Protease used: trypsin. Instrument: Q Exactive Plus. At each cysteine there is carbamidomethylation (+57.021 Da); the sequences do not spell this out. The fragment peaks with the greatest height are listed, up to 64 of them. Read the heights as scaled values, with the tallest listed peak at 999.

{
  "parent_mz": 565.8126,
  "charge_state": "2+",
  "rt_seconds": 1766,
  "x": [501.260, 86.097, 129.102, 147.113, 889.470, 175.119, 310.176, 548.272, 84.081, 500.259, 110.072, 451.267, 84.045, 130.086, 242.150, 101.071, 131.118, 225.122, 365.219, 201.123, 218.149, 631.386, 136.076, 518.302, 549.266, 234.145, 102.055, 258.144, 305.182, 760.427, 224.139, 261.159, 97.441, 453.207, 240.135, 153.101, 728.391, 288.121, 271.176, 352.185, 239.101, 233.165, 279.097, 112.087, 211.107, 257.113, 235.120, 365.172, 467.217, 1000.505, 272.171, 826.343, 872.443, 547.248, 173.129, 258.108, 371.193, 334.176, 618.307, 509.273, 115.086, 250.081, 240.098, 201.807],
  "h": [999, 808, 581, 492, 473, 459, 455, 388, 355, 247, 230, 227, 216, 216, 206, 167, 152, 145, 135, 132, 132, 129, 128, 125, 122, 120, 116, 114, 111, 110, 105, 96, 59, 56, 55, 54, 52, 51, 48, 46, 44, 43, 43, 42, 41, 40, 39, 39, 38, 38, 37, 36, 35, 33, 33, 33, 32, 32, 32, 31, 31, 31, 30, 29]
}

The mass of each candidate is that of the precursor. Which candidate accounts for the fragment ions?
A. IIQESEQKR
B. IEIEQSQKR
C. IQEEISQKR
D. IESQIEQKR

It's C: IQEEISQKR. Matched b and y ions by option: 2 for A, 3 for B, 8 for C and 2 for D.

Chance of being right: 99%
Peak identities: E-H2O immonium at 84.05, K-NH3 immonium at 84.08, L/I immonium at 86.10, Q immonium at 101.07, E immonium at 102.06, R-NH3 immonium at 112.09, y1+ at 175.12, b2-H2O+ at 224.14, b2-NH3+ at 225.12, b2+ at 242.15, b3+ at 371.19, y8-H2O++ at 500.26, y8++ at 509.27, y4+ at 518.30, y5+ at 631.39, y6+ at 760.43, y7-NH3+ at 872.44, y7+ at 889.47, y8-NH3+ at 1000.51